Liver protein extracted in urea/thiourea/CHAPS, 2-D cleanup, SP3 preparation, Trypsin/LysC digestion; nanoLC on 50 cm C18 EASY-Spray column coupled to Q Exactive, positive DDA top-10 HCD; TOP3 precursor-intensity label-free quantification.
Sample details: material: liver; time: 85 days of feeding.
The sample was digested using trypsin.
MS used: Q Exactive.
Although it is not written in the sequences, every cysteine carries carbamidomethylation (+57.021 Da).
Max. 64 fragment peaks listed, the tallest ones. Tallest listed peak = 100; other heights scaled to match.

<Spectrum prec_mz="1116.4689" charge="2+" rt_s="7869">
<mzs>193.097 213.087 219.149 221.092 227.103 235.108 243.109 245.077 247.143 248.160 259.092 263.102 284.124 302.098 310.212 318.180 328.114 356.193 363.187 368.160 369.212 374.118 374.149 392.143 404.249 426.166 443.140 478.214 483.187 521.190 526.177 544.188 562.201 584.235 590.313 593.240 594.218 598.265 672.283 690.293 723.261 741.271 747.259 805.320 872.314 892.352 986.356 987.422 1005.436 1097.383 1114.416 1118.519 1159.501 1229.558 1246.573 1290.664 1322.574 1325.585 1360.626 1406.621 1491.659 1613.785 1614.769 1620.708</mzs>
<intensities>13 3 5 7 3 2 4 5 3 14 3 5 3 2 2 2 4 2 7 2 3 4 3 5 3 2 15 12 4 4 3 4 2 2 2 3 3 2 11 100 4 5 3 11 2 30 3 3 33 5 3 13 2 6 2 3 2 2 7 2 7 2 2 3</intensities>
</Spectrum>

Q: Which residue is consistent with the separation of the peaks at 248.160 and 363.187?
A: Here the gap is 115.027, a match for aspartate (D) with its residue mass of 115.027.

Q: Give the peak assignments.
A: 248.160 [y(2)+]; 363.187 [y(3)+]; 478.214 [y(4)+]; 593.240 [y(5)+]; 690.293 [y(6)+]; 805.320 [y(7)+]; 892.352 [y(8)+]; 1005.436 [y(9)+]; 1118.519 [y(10)+]; 1246.573 [y(11)+]; 1360.626 [y(12)+]; 1491.659 [y(13)+]; 1620.708 [y(14)+]; 221.092 [b(2)+]; 368.160 [b(3)+]; 483.187 [b(4)+]; 741.271 [b(6)+]; 872.314 [b(7)+]; 986.356 [b(8)+]; 1114.416 [b(9)+]; 672.283 [y(6)-H2O+]; 987.422 [y(9)-H2O+]; 1229.558 [y(11)-NH3+]; 594.218 [b(5)-H2O+]; 723.261 [b(6)-H2O+]; 1097.383 [b(9)-NH3+]; 1322.574 [b(11)-H2O+]; 193.097 [a(2)+]; 213.087 [DP internal]; 235.108 [FD-CO internal]; 243.109 [NQ internal]; 245.077 [DE internal]; 259.092 [EE internal]; 263.102 [FD internal]; 328.114 [DPD internal]; 356.193 [NQI internal]; 374.118 [DEE internal]; 374.149 [MNQ internal]; 392.143 [FDE internal]; 426.166 [YFD internal]; 443.140 [DPDD internal]; 521.190 [FDEE internal]; 544.188 [PDDDT internal]

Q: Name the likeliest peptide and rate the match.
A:
1) GYFDEEMNQILSDPDDDTK (prob. 99%)

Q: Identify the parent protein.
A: Epiplakin (A0A8P4G257), residues 1827 to 1845; it is shared, with other genes numbering 1.

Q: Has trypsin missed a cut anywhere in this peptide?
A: No missed cleavages.

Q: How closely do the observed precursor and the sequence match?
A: The calculated m/z equals 1116.4679; accordingly, the error equals +0.9 ppm.

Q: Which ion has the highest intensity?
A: The peak at m/z 690.293 is assigned to y(6)+, which represents the last 6 residues (PDDDTK), charge 1+.